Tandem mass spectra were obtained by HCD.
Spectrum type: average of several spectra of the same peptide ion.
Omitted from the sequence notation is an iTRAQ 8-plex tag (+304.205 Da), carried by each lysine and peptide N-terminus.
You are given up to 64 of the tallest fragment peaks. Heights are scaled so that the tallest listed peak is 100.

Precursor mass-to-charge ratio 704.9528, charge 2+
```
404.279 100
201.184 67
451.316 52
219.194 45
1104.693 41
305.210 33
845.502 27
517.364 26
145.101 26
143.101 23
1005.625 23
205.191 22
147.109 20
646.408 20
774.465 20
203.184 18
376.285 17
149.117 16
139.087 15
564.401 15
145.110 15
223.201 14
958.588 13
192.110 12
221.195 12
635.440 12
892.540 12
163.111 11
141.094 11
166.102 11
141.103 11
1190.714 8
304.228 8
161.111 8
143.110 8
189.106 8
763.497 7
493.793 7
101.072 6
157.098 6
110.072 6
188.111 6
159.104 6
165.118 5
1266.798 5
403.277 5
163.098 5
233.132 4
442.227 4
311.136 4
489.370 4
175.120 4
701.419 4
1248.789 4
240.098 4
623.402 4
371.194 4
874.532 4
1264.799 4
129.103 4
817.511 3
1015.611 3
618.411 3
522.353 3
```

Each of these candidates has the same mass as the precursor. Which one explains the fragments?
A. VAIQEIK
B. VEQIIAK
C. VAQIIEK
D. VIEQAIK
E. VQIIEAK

It is D, VIEQAIK. Matching the b and y ions to the spectrum gives 6 for A, 7 for B, 4 for C, 12 for D and 5 for E.

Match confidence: very strong, 99%
Identified fragments: 451.32 is y1 +K; 564.40 is y2 +I; 635.44 is y3 +A; 763.50 is y4 +Q; 892.54 is y5 +E; 1005.63 is y6 +I; 404.28 is b1 +V; 517.36 is b2 +I; 646.41 is b3 +E; 774.47 is b4 +Q; 845.50 is b5 +A; 958.59 is b6 +I; 874.53 is y5-H2O; 376.29 is a1; 489.37 is a2; 618.41 is a3; 817.51 is a5; 371.19 is IEQ internal; 442.23 is IEQA internal; 101.07 is imm Q; 305.21 is tag ion